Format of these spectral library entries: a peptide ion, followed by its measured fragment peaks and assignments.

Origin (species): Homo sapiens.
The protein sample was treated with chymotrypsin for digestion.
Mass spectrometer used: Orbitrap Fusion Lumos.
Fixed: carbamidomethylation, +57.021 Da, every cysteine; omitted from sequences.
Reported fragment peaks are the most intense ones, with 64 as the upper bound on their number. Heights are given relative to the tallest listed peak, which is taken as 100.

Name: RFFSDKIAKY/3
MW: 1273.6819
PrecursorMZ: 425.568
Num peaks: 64
110.072 13
120.081 46 imm. F
123.116 6
129.103 100
136.076 58 imm. Y
156.076 7
165.055 20
166.087 32
168.139 14
175.119 4
182.082 24 y1
184.133 5
193.139 4
200.140 19 internal AK
202.107 19
207.114 4
217.133 4
218.150 6
226.118 7
238.190 4
248.175 8
251.150 5
253.119 12
284.186 5
284.684 5
304.177 14 b2
310.178 11 y2
313.220 5
325.722 6
326.228 5
335.208 5
381.212 11 y3
417.213 5
419.895 8 prec-17^3
423.250 6 a3
438.742 11 b7-18^2
447.741 5 b7^2
451.248 12 b3
469.266 6
483.266 5 b8^2
485.286 9
494.297 8 y4
503.324 4
510.286 4 a4
511.285 4
520.265 6 b4-18
538.277 11 b4
547.309 6 b9^2
547.812 7 b9^2+i
554.355 9
556.319 10
581.319 6
597.333 4
636.276 4 b5-17
653.304 40 b5
666.365 5
670.332 9
764.381 4 b6-17
781.401 17 b6
852.440 5
866.486 4 a7
894.482 4 b7
937.545 5
965.525 7 b8
Confidence: 99%

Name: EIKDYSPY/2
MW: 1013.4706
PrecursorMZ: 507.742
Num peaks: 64
101.071 7
102.055 5 a1
110.071 3
120.081 7
129.066 2
129.103 22
130.050 7
136.076 14 imm. Y
147.077 10
171.113 3
182.082 5 y1
197.128 4
201.123 2
215.139 16 a2
219.112 2
226.083 3
226.119 3
229.119 2
233.151 3
243.134 2 b2
244.093 3
244.130 4 internal KD
279.135 100 y2
313.151 3
366.171 2
385.201 3
408.201 5 b7-18^2
411.712 3
422.237 3
425.708 3
440.250 5
442.731 4
449.209 3
450.238 4
458.202 4
468.247 11 b4-18
476.211 10
494.224 14 internal KDYS
499.276 4
501.296 2
501.800 3
510.315 2
537.269 12
555.279 8
557.319 2
565.310 4
565.823 5
574.336 4
578.813 4
627.316 4
631.300 6
632.314 2
635.304 4
655.306 5
672.329 5
690.350 5
700.331 13
708.360 2 a6
718.343 20 b6-18
736.351 12 b6
772.352 10 y6
783.396 8
1002.588 5
1017.560 3
Confidence: 99%

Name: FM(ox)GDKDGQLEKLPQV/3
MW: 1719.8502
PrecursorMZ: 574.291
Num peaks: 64
101.071 15 imm. Q
110.071 11
115.086 11
118.087 21 y1
120.081 96 imm. F
129.103 40
136.075 15
155.071 43
166.086 8
173.080 9
178.053 8
182.081 13
188.071 8
203.118 17
210.025 9
214.087 100
226.120 34 internal PQ
228.135 9 y2-18
229.118 10 y2-17
229.155 9
231.115 18 b2-64
235.108 8
240.133 8
244.130 10 internal DK
246.145 7 y2
278.083 9
295.112 22 b2
326.171 34 y3-17
343.198 76 y3
378.734 12
439.675 9 b8-17^2
456.283 7 y4
484.315 8 internal LEKL
490.730 9
492.914 10
528.268 22
547.287 9
552.959 8 prec-64^3
553.294 11 prec-64^3+i
568.616 9 prec-17^3
616.302 7
633.307 10 b11^2
655.840 8
657.838 7
680.833 8 b12-18^2
681.325 11 b12-17^2
689.834 12 b12^2
690.341 15 b12^2+i
705.374 18 y13-17^2
713.417 16 y6
713.880 29 y13^2
728.865 8
738.356 8 b13^2
738.864 11
744.351 8
747.394 9
778.893 8 y14-17^2
787.397 15 y14^2
802.385 11 b14^2
826.497 10 y7
895.367 10 b8
1066.545 9
1084.560 25
1137.484 10 b10
Confidence: 99%

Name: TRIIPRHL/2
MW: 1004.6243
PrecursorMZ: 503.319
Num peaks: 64
110.072 13 imm. H
120.081 1
129.102 6
136.076 3
147.065 2
149.045 26
150.045 2
156.077 2
157.134 2
167.056 24
168.055 2
212.139 1
221.086 5
239.095 13
241.130 11 b2-17
251.151 2 y2-18
258.156 4 b2
269.161 10 y2
279.135 5
281.052 19
299.062 100
326.966 2
341.019 4
344.978 16
347.741 1
354.215 4 b3-17
359.029 18
369.244 18 b6^2
371.243 1 b3
378.249 9
385.902 1
393.246 2
415.038 38
415.262 4
423.777 6
424.767 3
429.261 6 b7-17^2
437.773 19 b7^2
438.767 3
444.218 1
444.286 2 y7-17^2
446.778 39
452.800 2 y7^2
481.306 14
482.957 1
484.327 5 b4
485.803 2
494.807 24 prec-17^2
497.598 2
497.930 2
498.562 1
505.286 2 y4-17
522.315 11 y4
557.798 4
614.345 2
635.403 5 y5
664.833 1
695.454 6
696.467 2
720.456 6 b6-17
722.442 1
737.479 6 b6
738.468 3
748.483 12 y6
Confidence: 99%